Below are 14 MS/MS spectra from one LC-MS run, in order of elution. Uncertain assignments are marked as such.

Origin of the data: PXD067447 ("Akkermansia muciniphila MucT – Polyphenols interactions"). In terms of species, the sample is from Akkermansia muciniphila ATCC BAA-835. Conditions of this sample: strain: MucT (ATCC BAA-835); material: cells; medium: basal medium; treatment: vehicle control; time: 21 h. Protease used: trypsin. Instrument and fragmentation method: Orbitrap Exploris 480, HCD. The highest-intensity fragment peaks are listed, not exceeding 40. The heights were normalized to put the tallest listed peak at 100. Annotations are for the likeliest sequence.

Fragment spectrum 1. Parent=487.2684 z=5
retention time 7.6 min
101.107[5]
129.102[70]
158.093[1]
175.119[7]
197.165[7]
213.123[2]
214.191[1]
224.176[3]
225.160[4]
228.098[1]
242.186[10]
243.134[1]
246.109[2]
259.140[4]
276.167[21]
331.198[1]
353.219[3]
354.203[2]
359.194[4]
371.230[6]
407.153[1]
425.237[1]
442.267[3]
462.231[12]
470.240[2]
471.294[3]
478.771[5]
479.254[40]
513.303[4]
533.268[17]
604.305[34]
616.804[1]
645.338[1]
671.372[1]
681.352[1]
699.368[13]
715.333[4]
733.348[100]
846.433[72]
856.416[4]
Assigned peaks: y1 175.119; y2 276.167; y4 462.231; y5 533.268; y6 604.305; y7 733.348; y8 846.433; b5 442.267; y1-17 158.093; y2-17 259.140; y7-18 715.333; y9-17^2 479.254; a3 242.186; internal LE 243.134; internal KLE-18 353.219; internal KLE 371.230; imm(K) 101.107
Likeliest peptide: IVGATRTPEEYLKKLEAAGETR (90%)
PTMs: none
Explained intensity: 71%

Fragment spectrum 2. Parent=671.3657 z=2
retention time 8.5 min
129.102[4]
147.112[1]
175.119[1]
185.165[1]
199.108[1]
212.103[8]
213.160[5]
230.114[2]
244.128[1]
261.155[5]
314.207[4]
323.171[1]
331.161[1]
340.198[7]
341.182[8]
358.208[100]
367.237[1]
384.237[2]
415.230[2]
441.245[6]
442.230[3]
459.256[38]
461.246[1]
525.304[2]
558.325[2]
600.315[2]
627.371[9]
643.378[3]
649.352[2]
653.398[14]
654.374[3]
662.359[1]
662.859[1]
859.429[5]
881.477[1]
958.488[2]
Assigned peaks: y1 175.119; y4 461.246; y8 859.429; y9 958.488; b3 384.237; b8 881.477; b8^2 441.245; precursor-18^2 662.359; precursor-17^2 662.859
Likeliest peptide: VQRVPATETQGR (90%)
PTMs: none
Explained intensity: 8%

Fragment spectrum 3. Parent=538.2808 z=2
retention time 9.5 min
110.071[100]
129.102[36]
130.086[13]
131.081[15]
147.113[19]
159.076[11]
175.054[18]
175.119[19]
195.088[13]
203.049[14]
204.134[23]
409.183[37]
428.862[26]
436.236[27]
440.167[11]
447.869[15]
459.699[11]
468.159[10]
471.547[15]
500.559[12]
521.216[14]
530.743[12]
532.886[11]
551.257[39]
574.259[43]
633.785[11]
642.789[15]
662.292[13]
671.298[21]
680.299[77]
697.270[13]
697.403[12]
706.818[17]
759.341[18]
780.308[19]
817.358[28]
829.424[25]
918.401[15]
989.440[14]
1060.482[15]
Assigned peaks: y1 147.113; y2 204.134; y7 697.403; b2 159.076; b8 759.341; y1-18 129.102; y1-17 130.086; a2 131.081; imm(H) 110.071
Likeliest peptide: SAGYHTAAIGK (99%)
PTMs: none
Explained intensity: 28%

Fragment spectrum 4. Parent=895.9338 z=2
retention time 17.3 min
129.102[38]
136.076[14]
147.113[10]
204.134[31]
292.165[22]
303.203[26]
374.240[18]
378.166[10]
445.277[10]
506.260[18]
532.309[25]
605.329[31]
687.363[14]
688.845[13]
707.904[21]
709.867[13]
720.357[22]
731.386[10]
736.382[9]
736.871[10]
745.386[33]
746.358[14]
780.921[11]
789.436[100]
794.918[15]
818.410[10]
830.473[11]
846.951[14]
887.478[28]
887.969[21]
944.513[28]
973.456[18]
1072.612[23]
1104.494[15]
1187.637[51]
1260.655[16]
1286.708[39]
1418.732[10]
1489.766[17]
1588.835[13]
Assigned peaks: y1 147.113; y7 687.363; y8 818.410; y13^2 688.845; y14^2 746.358; b9 973.456; b10 1104.494; y1-18 129.102
Likeliest peptide: IADDRSVTDMPVSGEAK (90%)
PTMs: none
Explained intensity: 15%
Likely also present: VDYKVDKNANISAAVGK, 2+, precursor 896.49. Ions: y2 204.134; y3 303.203; y4 374.240; b3 378.166; y5 445.277; b4 506.260; y6 532.309; b5 605.329; b6 720.357; y9 830.473; y10 944.513; y11 1072.612; y12 1187.637; b11 1260.655; y13 1286.708; b13 1418.732; b14 1489.766; b15 1588.835

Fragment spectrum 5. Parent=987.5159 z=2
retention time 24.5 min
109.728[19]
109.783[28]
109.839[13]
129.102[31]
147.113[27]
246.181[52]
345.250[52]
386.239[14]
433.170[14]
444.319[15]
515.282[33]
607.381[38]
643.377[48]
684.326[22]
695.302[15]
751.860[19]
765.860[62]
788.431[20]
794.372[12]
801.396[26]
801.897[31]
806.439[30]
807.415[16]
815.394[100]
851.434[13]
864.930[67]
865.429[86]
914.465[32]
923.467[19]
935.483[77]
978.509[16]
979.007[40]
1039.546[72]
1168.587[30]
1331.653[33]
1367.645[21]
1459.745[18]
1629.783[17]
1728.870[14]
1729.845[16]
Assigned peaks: y1 147.113; y2 246.181; y3 345.250; y4 444.319; y5 607.381; y9 1039.546; y10 1168.587; y11 1331.653; y12 1459.745; y14^2 851.434; y16^2 923.467; b4 386.239; b5 515.282; b6 643.377; b7 806.439; b8 935.483; b12 1367.645; b12^2 684.326; b13^2 765.860; b14 1629.783; b14^2 815.394; b15^2 864.930; b16^2 914.465; y1-18 129.102; b7-18 788.431; precursor-18^2 978.509; precursor-17^2 979.007; internal PYGD 433.170; internal PYGDYV 695.302; b15^2 13C 865.429
Likeliest peptide: KGSLEKYEPYGDYVVVK (99%)
PTMs: none
Explained intensity: 85%

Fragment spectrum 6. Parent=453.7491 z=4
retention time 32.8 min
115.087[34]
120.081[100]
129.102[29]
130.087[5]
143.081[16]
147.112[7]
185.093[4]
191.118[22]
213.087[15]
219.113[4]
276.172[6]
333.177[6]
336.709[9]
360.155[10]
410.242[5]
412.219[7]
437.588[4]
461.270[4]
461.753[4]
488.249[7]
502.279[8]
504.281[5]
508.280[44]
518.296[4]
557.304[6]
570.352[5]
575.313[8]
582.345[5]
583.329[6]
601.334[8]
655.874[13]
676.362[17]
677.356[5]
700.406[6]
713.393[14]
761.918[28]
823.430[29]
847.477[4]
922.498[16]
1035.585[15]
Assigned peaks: y1 147.112; y3 333.177; y4 461.270; y5 575.313; y6 676.362; y7 823.430; y7^2 412.219; y8 922.498; y8^2 461.753; y9 1035.585; y9^2 518.296; y10^2 582.345; y11^2 655.874; y11^3 437.588; y12^2 713.393; y13^2 761.918; y13^3 508.280; y14^3 557.304; b2 143.081; y1-18 129.102; y1-17 130.087; a2 115.087; internal PD-28 185.093; internal AF-28 191.118; internal PD 213.087; internal AF 219.113; internal FK 276.172; internal FPD 360.155; internal PDFK 488.249; internal DFKL 504.281; internal PDFKL 601.334; internal PDFKLV 700.406; imm(F) 120.081
Likeliest peptide: AAFPDFKLVFTNKGEK (99%)
PTMs: none
Explained intensity: 92%

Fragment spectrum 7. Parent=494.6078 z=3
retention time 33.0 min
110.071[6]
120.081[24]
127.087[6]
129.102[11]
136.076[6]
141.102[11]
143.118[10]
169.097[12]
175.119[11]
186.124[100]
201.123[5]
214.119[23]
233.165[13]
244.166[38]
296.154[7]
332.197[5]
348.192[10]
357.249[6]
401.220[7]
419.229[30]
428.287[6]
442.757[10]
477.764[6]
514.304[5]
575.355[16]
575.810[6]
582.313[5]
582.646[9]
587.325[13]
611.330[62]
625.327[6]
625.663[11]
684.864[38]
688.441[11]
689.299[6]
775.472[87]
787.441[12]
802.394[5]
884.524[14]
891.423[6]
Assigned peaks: y1 175.119; y10^2 575.810; y11^2 611.330; y12^2 684.864; b3 332.197; a2 233.165; imm(F) 120.081
Likeliest peptide: LFALRGFNGVTMR (90%)
PTMs: none
Explained intensity: 23%

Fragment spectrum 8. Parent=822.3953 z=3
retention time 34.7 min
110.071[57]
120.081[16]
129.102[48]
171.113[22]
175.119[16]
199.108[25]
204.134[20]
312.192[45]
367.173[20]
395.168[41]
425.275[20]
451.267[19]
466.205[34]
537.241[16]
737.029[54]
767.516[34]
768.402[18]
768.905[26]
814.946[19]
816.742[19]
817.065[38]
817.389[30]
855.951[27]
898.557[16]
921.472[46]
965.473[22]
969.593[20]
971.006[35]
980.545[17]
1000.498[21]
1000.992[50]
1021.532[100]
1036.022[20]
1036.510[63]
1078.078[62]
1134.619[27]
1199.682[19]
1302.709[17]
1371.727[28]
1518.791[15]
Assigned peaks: y2 204.134; y14^2 768.402; y18^2 1000.498; b4 395.168; b5 466.205; b6 537.241; y1-18 129.102; y14-17 1518.791; a4 367.173; imm(H) 110.071; imm(F) 120.081; y14^2 13C 768.905
Likeliest peptide: DAAHAAFMDKMVRDELAFAGNGK (60%); another sequence or form (40%)
Likely also present: TPIITVMGHVDHGKTSLLDYIR, 3+, precursor 822.78. Ions: y1 175.119; b2 199.108; b3 312.192; b4 425.275; y3 451.267; y8 980.545

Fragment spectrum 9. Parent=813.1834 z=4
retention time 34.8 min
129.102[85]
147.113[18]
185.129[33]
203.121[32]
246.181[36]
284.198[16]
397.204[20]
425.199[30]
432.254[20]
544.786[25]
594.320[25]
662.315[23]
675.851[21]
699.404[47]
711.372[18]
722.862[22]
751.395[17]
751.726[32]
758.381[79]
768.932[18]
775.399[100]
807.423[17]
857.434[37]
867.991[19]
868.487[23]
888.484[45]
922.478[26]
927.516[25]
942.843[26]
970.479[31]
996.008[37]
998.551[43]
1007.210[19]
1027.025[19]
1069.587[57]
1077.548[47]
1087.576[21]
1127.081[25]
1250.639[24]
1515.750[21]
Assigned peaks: y1 147.113; y2 246.181; y7 699.404; y9 927.516; y10 998.551; y11 1069.587; y15^2 768.932; y17^2 867.991; y28^3 1007.210; b4 425.199; b12^2 722.862; b13 1515.750; b13^2 758.381; b15^2 857.434; b17^2 970.479; b18^2 1027.025; b20^3 751.395; y1-18 129.102; a2 203.121; a4 397.204; b20^3 13C 751.726; y17^2 13C 868.487
Likeliest peptide: MVGHYWLRNSSLAPTPELKAAIDGPLADVK (90%)
PTMs: none
Explained intensity: 57%
Likely also present: LAVYFSNRHVYAQIIDDTVGR, 3+, precursor 813.09. Ions: b2 185.129; b3 284.198; y4 432.254; y6 662.315; y7 775.399; y8 888.484; y10 1087.576; y11 1250.639

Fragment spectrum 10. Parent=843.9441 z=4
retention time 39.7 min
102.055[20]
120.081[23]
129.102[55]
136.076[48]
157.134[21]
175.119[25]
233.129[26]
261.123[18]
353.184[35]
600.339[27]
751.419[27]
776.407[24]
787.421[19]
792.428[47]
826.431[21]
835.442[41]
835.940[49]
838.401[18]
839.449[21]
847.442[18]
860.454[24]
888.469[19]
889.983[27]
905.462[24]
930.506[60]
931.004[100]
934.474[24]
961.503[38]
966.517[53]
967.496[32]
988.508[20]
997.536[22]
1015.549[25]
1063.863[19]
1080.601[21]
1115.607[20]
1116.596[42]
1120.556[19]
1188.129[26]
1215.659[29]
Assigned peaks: y1 175.119; y8 888.469; y16^2 889.983; y18^2 997.536; y22^2 1188.129; y22^3 792.428; y24^3 860.454; b4 353.184; b8-18 776.407; precursor-18^4 839.449; imm(E) 102.055; imm(F) 120.081
Likeliest peptide: [-17.0265]-QGIALEAQGFPNAVNTPHFPSVILRPGQSSTR (60%); another sequence or form (40%)

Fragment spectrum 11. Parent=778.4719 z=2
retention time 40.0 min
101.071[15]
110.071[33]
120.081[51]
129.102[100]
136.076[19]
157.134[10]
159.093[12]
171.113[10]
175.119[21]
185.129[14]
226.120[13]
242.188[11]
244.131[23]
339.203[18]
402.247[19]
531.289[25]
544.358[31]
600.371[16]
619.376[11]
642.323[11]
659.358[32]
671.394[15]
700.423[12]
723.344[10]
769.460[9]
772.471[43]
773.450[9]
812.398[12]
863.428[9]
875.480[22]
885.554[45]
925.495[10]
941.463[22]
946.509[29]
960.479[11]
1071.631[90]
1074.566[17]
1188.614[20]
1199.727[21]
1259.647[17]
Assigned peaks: y1 175.119; y5 544.358; y7 772.471; y8 885.554; y9 1071.631; y10 1199.727; y10^2 600.371; y12^2 700.423; b3 244.131; b6 671.394; b3-18 226.120; b4-18 339.203; a2 129.102; precursor-18^2 769.460; internal GL 171.113; internal LK 242.188; imm(W) 159.093
Likeliest peptide: GVSLKWILDGLKAR (99%)
PTMs: none
Explained intensity: 54%

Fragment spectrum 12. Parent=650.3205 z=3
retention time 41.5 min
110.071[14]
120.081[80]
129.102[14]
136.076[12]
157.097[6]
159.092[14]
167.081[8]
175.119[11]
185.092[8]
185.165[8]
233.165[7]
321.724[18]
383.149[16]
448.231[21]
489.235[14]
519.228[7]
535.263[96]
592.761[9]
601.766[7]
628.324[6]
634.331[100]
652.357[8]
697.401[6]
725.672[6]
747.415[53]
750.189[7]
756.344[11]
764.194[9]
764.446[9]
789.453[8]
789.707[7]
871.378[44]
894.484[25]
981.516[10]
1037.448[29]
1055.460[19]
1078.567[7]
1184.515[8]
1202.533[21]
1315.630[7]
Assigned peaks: y1 175.119; y3 448.231; y4 535.263; y5 634.331; y6 747.415; y7 894.484; y8 981.516; y9 1078.567; b3 383.149; b6 756.344; b7 871.378; b9 1055.460; b10 1202.533; b10^2 601.766; b9-18 1037.448; b9-18^2 519.228; b10-18 1184.515; b10-18^2 592.761; internal PS-28 157.097; internal PS-18 167.081; internal PS 185.092; internal PYLD 489.235; imm(H) 110.071; imm(F) 120.081; imm(Y) 136.076; imm(W) 159.092
Likeliest peptide: MNHPYLDPSFLVSWSR (99%)
PTMs: none
Explained intensity: 84%

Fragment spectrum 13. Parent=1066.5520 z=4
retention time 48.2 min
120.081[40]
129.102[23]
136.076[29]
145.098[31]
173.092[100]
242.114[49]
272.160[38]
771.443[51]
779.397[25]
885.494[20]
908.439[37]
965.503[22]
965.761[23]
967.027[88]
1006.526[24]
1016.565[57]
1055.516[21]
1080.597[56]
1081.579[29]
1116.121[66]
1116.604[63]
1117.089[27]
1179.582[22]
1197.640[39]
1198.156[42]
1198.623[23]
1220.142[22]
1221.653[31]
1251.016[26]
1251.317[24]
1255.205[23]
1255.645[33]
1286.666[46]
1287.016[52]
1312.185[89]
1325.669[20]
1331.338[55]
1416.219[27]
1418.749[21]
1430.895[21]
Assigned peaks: y14^2 771.443; y16^2 885.494; y17^2 967.027; y18^2 1016.565; y19^2 1080.597; y20^2 1116.121; y21^2 1197.640; y23^2 1312.185; y25^2 1418.749; y36^3 1331.338; b2 173.092; b3 272.160; b12 1179.582; y1-18 129.102; a2 145.098; internal PSG 242.114; imm(F) 120.081; imm(Y) 136.076
Likeliest peptide: TAVPSGPPETLEFTNVNDYAQVYLDGELVGTLDRRLGQK (90%)
PTMs: none
Explained intensity: 57%

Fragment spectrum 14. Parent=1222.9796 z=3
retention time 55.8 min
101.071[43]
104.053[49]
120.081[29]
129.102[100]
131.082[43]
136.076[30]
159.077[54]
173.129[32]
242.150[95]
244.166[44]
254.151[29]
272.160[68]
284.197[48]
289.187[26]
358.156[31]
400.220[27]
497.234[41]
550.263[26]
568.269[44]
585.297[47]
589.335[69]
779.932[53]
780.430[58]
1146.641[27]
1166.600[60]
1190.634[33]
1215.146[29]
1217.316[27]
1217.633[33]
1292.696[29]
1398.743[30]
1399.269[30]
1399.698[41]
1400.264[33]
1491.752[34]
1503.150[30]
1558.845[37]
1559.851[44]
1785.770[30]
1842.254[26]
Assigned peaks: y14 1558.845; y14^2 779.932; b3 284.197; y1-18 129.102; precursor-17^3 1217.316; imm(Q) 101.071; imm(M) 104.053; imm(F) 120.081; imm(Y) 136.076; y14^2 13C 780.430; y14 13C 1559.851
Likeliest peptide: LGIAALFPKEMGMMAGVYDIPGIMKSVQNLNMVK (60%); another sequence or form (40%)